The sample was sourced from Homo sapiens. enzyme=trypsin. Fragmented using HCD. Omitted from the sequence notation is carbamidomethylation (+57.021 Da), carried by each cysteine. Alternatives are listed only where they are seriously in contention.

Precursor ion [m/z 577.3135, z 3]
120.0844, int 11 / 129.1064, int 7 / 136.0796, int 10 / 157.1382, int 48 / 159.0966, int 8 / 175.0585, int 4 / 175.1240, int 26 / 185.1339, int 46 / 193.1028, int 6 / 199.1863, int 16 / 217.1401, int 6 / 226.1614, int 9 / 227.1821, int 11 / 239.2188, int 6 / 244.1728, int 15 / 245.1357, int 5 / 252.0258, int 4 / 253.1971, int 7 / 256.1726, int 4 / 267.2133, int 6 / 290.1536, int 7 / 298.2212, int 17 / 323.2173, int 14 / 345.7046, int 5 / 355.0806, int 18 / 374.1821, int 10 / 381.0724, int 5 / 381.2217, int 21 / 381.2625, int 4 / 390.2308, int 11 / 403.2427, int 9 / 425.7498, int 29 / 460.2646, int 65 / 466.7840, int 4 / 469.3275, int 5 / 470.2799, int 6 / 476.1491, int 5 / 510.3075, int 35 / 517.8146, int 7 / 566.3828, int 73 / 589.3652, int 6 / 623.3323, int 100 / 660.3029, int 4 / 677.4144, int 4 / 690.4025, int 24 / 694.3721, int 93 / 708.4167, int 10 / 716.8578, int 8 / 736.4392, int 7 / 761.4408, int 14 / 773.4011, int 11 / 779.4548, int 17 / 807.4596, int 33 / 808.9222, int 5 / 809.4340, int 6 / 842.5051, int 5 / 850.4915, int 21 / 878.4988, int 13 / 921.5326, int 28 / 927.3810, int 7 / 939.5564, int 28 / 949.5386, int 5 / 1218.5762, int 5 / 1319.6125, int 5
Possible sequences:
1. (+42.01)-IINEPTAAAIAYGLDR | 60%
Precursor neutral mass: 1728.919 Da
Annotated peaks: no ion series assigned